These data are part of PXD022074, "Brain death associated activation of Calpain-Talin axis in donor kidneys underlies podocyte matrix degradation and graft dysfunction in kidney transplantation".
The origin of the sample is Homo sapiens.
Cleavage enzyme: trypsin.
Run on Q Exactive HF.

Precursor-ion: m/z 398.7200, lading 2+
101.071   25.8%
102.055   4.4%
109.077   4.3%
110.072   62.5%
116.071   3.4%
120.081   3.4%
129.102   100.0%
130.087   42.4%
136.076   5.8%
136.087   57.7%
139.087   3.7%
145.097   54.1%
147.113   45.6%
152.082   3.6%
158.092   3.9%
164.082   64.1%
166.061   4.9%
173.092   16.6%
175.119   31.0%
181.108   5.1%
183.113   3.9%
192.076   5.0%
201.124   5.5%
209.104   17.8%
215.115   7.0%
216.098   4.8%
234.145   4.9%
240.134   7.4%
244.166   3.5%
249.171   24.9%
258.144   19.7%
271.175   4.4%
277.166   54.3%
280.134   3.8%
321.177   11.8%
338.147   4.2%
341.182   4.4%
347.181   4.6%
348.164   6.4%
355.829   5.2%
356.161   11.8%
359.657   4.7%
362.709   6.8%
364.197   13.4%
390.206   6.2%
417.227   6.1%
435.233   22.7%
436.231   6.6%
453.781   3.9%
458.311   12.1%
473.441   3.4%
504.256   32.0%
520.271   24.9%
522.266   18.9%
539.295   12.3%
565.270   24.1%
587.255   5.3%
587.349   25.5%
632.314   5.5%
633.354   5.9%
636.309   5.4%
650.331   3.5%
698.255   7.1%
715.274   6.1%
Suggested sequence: [Delta:H(2)C(2)]-HLSASQK (confidence 80%); another sequence or form (confidence 20%)
Precursor neutral mass: 795.425 Da
Peaks accounted for: 101.071 is Imm-Q, 110.072 is Imm-H, 129.102 is y1-H2O, 130.087 is y1-NH3, 136.087 is a1, 147.113 is y1, 164.082 is b1, 183.113 is internal LS-H2O, 201.124 is internal LS, 216.098 is internal SQ, 249.171 is a2, 258.144 is y2-NH3, 277.166 is b2, 364.197 is b3, 390.206 is precursor-NH3++, 417.227 is b4-H2O, 435.233 is b4, 504.256 is b5-H2O, 520.271 is y5, 522.266 is b5, 632.314 is b6-H2O, 633.354 is y6, 650.331 is b6